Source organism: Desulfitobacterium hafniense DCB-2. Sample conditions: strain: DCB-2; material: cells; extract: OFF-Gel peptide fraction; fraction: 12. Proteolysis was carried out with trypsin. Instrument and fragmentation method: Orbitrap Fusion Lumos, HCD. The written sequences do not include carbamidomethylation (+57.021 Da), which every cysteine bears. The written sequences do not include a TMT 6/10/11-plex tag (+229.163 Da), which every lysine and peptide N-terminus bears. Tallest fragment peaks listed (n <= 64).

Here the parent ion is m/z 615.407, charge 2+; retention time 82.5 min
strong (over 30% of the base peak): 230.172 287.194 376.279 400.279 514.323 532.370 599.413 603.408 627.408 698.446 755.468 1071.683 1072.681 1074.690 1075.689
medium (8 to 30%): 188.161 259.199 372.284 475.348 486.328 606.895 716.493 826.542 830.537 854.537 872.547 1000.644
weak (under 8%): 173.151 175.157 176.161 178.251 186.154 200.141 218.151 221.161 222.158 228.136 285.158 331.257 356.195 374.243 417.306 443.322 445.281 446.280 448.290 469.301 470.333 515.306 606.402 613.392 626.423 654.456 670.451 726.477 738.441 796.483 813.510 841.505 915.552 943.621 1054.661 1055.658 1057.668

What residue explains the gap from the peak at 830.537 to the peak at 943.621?
Difference 113.084, in line with leucine or isoleucine (L/I) (residue mass 113.084).

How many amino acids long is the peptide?
8 residues.

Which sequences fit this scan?
- GLNIAGVK, 99%

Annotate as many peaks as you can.
* 200.141 = internal LN-CO
* 228.136 = internal LN
* 230.172 = intact tag
* 259.199 = a(1)
* 287.194 = b(1)
* 356.195 = internal NIAG
* 372.284 = a(2)
* 376.279 = y(1)
* 400.279 = b(2)
* 475.348 = y(2)
* 486.328 = a(3)
* 514.323 = b(3)
* 532.370 = y(3)
* 599.413 = a(4)
* 603.408 = y(4)
* 606.402 = p-H2O²⁺
* 606.895 = p-NH3²⁺
* 627.408 = b(4)
* 670.451 = a(5)
* 698.446 = b(5)
* 716.493 = y(5)
* 738.441 = b(6)-NH3
* 755.468 = b(6)
* 813.510 = y(6)-NH3
* 826.542 = a(7)
* 830.537 = y(6)
* 854.537 = b(7)
* 943.621 = y(7)

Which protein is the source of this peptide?
Transcriptional regulator, MerR family (Dhaf_4233, B8FUH0), residues 64 to 71.